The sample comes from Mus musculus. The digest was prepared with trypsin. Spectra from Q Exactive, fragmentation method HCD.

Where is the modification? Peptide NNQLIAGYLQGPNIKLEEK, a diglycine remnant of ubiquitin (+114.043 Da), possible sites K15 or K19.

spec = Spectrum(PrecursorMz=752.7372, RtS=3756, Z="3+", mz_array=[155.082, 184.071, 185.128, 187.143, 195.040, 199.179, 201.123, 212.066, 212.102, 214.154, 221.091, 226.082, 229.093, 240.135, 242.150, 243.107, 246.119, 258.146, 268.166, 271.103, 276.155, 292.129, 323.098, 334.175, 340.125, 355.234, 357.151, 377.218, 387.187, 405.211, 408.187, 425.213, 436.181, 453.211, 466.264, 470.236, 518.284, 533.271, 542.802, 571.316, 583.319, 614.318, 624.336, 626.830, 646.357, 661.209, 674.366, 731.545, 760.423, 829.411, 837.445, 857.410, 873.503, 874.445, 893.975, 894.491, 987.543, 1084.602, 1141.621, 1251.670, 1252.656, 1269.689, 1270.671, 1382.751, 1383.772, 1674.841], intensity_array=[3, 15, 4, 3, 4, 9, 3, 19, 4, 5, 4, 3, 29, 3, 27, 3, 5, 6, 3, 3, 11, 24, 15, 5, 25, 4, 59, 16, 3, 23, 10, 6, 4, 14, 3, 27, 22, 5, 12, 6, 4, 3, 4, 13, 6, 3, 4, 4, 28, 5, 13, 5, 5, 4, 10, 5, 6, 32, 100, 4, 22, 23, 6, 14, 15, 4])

The modification is located at K15, i.e. NNQLIAGYLQGPNIK[GG]LEEK. Checked against y(2) at 276.155 and y(4) at 518.284: K15 fits, no fit for K19.

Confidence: 99%
Fragment matches: 1141.621 is y(9); 357.151 is b(3); 1084.602 is y(8); 229.093 is b(2); 760.423 is y(5); 470.236 is b(4); 242.150 is internal-QL; 340.125 is b(3)-NH3; 292.129 is internal-AGY; 405.211 is internal-YLQ; 1269.689 is y(10); 518.284 is y(4); 212.066 is b(2)-NH3; 453.211 is b(4)-NH3; 1382.751 is y(11); 626.830 is y(10)-NH3^2+; 837.445 is y(14)^2+; 542.802 is y(8)^2+; 276.155 is y(2); 893.975 is y(15)^2+; 258.146 is y(2)-H2O; 571.316 is y(9)^2+; 334.175 is internal-GYL; 214.154 is internal-QL-CO; 873.503 is y(6); 857.410 is b(8)-NH3; 583.319 is b(5); 221.091 is internal-GY; 874.445 is b(8); 185.128 is internal-IA; 212.102 is internal-PN; 355.234 is internal-QLI; 387.187 is y(3)-H2O; 614.318 is internal-K[GG]LEE; 155.082 is internal-GP; 243.107 is internal-NQ